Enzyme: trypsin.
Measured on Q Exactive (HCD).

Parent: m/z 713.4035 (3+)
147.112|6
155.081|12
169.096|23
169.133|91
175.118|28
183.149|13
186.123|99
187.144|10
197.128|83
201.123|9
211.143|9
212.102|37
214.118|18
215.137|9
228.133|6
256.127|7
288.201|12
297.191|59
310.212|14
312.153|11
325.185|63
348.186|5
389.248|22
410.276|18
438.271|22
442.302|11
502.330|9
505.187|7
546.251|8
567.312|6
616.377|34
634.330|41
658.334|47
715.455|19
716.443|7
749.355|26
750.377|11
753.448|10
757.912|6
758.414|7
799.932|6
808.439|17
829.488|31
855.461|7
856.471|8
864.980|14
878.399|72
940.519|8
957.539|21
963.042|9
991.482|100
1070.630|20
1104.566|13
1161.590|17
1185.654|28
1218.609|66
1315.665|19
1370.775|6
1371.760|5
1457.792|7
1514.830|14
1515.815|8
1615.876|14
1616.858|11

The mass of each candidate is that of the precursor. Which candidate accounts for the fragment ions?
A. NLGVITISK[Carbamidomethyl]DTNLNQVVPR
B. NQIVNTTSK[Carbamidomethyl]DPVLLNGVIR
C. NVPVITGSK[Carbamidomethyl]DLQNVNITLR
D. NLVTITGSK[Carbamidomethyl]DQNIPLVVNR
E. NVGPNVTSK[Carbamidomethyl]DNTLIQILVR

Option: C; peptide: NVPVITGSK[Carbamidomethyl]DLQNVNITLR. Matched b and y ions stand at 3 for A, 2 for B, 19 for C, 2 for D and 3 for E.

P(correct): 85%
Fragment matches:
mz,ion
186.123,a2
616.377,y5
829.488,y7
1185.654,y10
175.118,y1
389.248,y3
957.539,y8
1070.630,y9
715.455,y6
214.118,b2
808.439,y14²⁺
1615.876,y14
310.212,int(PVI)
1514.830,y13
864.980,y15²⁺
288.201,y2
502.330,y4
963.042,y17²⁺
940.519,y8-NH3
856.471,y15-NH3²⁺
758.414,y13²⁺+i
1457.792,y12
799.932,y14-NH3²⁺
757.912,y13²⁺
1370.775,y11